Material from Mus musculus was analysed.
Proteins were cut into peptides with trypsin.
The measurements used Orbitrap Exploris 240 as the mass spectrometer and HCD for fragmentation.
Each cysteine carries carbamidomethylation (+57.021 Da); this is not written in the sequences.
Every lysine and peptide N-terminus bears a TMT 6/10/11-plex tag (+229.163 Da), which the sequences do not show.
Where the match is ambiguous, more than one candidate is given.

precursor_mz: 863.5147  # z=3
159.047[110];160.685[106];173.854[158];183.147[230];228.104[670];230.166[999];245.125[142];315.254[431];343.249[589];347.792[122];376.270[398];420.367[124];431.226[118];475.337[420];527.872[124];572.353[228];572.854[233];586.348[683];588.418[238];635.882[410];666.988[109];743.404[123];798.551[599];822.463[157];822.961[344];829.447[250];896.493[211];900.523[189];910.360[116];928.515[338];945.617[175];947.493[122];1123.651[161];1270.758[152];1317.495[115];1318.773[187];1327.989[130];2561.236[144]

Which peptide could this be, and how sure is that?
{"IPSGKTEVPFEFPLLVK": "99%"}

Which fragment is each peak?
230.166: intact tag; 245.125: internal PF; 315.254: a(1); 343.249: b(1); 376.270: y(1); 475.337: y(2); 586.348: b(7) 2+; 588.418: y(3); 635.882: b(8) 2+; 798.551: y(5); 822.463: b(11) 2+; 829.447: internal PSGKTE; 945.617: y(6); 1123.651: y(16) 2+; 1270.758: b(8); 1318.773: y(9)

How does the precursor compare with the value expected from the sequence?
The m/z calculates to 863.5272, so the error is -14.5 ppm.

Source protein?
Vacuolar protein sorting-associated protein 26C (Vps26c, O35075), residues 84 to 100.

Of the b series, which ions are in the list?
b1, b7, b8 and b11.

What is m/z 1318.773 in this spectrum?
m/z 1318.773 corresponds to y(9), i.e. the last 9 residues (PFEFPLLVK), charge 1+.